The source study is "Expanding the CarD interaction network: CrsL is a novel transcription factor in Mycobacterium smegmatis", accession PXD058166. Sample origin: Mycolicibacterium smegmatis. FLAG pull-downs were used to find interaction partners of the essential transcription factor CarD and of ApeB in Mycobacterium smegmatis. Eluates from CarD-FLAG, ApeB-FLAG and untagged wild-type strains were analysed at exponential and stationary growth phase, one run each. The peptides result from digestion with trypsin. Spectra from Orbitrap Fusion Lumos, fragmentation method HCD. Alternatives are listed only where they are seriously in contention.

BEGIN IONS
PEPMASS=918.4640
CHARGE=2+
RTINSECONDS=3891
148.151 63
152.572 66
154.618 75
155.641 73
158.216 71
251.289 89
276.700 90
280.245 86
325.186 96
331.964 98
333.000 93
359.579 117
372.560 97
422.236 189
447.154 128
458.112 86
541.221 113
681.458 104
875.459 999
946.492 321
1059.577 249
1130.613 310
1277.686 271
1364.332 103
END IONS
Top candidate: GGDDTLFALAPGAVEFGAK (fairly confident, 90%)
Mods: none | Formula: C83H126N20O27 | Calculated mass: 1834.9101 Da | Bond coverage: 6 of 18 | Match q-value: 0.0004 | Species: Mycolicibacterium smegmatis | Measured neutral mass: 1834.913 Da | Residues the ladder does not order: G1-L6, P11-E15, F16-K19
Peak annotations:
325.186	internal PGAV
422.236	y4
541.221	b6-H2O
875.459	y9
946.492	y10
1059.577	y11
1130.613	y12
1277.686	y13